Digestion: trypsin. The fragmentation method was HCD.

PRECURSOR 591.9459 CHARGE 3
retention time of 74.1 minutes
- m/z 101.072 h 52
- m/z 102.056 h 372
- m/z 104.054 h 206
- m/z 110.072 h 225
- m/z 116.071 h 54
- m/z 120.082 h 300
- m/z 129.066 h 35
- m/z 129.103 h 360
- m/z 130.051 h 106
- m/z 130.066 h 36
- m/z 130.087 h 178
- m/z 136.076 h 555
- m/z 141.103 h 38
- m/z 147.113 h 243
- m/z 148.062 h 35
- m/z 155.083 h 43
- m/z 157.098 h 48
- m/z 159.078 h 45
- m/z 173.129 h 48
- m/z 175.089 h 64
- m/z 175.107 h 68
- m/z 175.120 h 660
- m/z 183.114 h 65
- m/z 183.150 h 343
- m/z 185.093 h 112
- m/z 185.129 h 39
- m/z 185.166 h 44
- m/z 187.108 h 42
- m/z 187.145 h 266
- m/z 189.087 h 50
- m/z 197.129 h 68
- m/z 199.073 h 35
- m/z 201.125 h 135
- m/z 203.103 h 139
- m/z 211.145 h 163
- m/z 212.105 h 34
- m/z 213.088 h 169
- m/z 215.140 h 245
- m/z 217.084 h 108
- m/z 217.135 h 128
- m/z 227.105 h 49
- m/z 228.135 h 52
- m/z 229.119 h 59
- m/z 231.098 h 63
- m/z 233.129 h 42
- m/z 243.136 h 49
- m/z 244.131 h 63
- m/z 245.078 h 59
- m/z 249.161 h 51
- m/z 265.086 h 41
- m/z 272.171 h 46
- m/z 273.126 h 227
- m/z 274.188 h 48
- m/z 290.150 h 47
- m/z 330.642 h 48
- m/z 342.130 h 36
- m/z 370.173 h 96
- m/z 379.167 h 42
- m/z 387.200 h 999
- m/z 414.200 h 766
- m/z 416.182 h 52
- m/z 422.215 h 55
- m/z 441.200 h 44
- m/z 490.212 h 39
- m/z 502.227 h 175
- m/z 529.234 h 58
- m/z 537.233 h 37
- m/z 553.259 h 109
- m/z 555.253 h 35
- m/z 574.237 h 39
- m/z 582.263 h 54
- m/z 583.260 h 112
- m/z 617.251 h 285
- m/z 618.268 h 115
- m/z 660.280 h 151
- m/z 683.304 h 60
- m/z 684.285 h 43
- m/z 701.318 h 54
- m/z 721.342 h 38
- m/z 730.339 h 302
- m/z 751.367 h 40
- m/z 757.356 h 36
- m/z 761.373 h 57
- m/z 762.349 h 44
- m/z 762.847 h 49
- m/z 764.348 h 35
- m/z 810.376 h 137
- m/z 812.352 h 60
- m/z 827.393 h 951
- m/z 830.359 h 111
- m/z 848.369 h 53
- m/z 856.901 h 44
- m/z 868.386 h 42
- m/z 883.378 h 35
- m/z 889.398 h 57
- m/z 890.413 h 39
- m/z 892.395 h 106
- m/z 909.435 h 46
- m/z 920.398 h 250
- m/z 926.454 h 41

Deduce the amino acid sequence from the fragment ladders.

The neutral mass of the precursor (m/z 591.9459, 3+) is 1772.816 Da.

The y series is read from the C-terminus and starts from water plus a proton (19.018):
y1 175.120: +156.102 = R
y2 290.150: +115.030 = D
y3 387.200: +97.050 = P
y4 502.227: +115.027 = D
y5 617.251: +115.024 = D
y6 730.339: +113.088 = L/I
y7 827.393: +97.054 = P
y8 926.454: +99.061 = V
Delta mass, final y ion to intact peptide (MH+): 847.37 = a gap of unknown composition

The b series goes from the N-terminus, and its starting value is a proton (1.007):
b2 203.103: +202.096 = maybe A + M, or T + T; order not shown
b(n) 490.212: +287.109 = maybe T + W; order not shown
b(n) 618.268: +128.056 = Q
b(n) 848.369: +230.101 = maybe E + T, or M + V; order not shown

From these steps alone: [gap 202.096][gap 287.109]Q[gap 230.101]VPLDDPDR. Any L could be I.

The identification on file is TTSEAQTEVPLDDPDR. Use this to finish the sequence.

The gap of 202.096 is TT, calculated 202.095.
The gap of 287.109 is SEA, calculated 287.112.
The gap of 230.101 is TE, calculated 230.090.
Whole peptide: calculated 1772.806 Da, measured 1772.816.

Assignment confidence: confident, 99%
Peaks accounted for:
175.120 → y1
290.150 → y2
387.200 → y3
502.227 → y4
617.251 → y5
730.339 → y6
827.393 → y7
414.200 → y7^2
926.454 → y8
203.103 → b2
490.212 → b5
618.268 → b6
848.369 → b8
370.173 → y3-NH3
810.376 → y7-NH3
909.435 → y8-NH3
185.093 → b2-H2O
701.318 → b7-H2O
830.359 → b8-H2O
175.107 → a2
183.150 → int(PL-CO)
189.087 → int(TS)
197.129 → int(VP)
199.073 → int(SE-H2O)
201.125 → int(EV-CO)
211.145 → int(PL)
213.088 → int(DP)
217.084 → int(SE)
229.119 → int(EV)
231.098 → int(TE)
416.182 → int(SEAQ)
441.200 → int(PLDD)
101.072 → imm(Q)
102.056 → imm(E)